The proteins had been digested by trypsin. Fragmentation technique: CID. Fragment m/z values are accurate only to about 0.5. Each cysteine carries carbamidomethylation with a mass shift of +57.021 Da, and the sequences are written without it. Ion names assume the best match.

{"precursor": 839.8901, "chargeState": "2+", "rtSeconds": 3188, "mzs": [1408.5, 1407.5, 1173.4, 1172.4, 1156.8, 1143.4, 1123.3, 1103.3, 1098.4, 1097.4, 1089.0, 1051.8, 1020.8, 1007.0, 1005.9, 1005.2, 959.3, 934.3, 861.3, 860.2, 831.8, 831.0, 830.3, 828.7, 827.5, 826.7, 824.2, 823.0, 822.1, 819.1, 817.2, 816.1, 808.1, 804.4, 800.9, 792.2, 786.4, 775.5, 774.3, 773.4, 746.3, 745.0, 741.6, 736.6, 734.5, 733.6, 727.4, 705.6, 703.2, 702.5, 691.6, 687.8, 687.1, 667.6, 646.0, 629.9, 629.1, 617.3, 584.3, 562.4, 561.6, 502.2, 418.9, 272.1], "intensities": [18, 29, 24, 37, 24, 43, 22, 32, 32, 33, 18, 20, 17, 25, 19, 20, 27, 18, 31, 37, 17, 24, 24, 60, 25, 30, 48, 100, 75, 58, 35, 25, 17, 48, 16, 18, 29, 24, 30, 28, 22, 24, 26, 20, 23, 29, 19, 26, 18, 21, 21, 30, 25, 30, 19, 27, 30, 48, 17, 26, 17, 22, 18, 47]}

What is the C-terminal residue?
Arginine, i.e. R.

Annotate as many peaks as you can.
y2 (272.1) | y4 (502.2) | y7 (860.2) | y8 (959.3) | y9++ (561.6) | y12++ (733.6) | b8 (934.3) | b12 (1407.5) | b6-NH3 (703.2) | p-H2O++ (831.0) | b12 13C (1408.5)

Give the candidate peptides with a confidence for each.
LVTENYVDGWDDPR, probability 99%

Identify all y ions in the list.
y2, y4, y7, y8, y9 and y12.

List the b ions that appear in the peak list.
b8 and b12.